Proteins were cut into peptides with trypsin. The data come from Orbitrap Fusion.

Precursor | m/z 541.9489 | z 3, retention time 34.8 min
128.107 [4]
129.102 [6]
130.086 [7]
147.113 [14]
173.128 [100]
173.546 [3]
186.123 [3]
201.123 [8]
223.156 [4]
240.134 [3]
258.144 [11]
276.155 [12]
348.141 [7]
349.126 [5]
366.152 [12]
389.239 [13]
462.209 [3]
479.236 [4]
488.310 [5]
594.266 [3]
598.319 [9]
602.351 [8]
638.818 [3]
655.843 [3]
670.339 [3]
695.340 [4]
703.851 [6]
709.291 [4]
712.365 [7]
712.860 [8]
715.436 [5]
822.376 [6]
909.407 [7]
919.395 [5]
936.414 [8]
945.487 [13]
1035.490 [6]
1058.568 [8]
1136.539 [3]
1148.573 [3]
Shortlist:
- SLNNHLDDLNVLEK (99%)
Error: -0.9 ppm; Bonds covered: 10 of 13; Observed mass: 1622.825 Da
Marked peaks:
173.128	a2+
147.113	y1+
389.239	y3+
945.487	y8+
366.152	internal NNH
276.155	y2+
258.144	y2-H2O+
598.319	y10++
602.351	y5+
201.123	b2+
1058.568	y9+
909.407	b8+
712.365	y12++
130.086	y1-NH3+
129.102	y1-H2O+
703.851	y12-NH3++
715.436	y6+
488.310	y4+
479.236	internal LNNH
1136.539	b10+